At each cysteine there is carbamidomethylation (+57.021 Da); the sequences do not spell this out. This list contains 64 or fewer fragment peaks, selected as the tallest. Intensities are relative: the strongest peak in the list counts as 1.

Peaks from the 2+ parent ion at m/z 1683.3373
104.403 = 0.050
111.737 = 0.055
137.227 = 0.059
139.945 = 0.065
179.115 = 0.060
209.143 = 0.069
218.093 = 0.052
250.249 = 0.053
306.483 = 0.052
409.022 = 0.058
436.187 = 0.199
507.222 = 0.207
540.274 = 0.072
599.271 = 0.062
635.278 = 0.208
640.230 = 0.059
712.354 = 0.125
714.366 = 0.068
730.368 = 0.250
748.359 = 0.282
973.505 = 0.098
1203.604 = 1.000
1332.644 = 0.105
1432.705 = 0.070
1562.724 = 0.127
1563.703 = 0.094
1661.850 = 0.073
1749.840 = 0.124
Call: TATAASNLIEVFVDGQSVMVEPGTTVLQACEK (prob. 90%)
PTMs: only the fixed ones | Calculated mass: 3364.6531 Da | Precursor error: +2.1 ppm | Share of listed intensity explained: 68% | Bond coverage: 9 of 31 | Peptide ends: one end was not made by the enzyme
Fragment matches:
436.187,y(3)
507.222,y(4)
635.278,y(5)
748.359,y(6)
1203.604,y(11)
1332.644,y(12)
1661.850,y(15)
730.368,b(8)
1432.705,b(14)
599.271,b(7)-H2O
712.354,b(8)-H2O

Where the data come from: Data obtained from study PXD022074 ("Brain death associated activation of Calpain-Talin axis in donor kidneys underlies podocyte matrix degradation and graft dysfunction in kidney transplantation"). The analysed material came from Homo sapiens. Recorded for this sample: run type: fraction series; material: kidney cortex biopsy, pooled; fraction: gel slice 10. Digestion was done with trypsin. The peptides were measured on Q Exactive HF.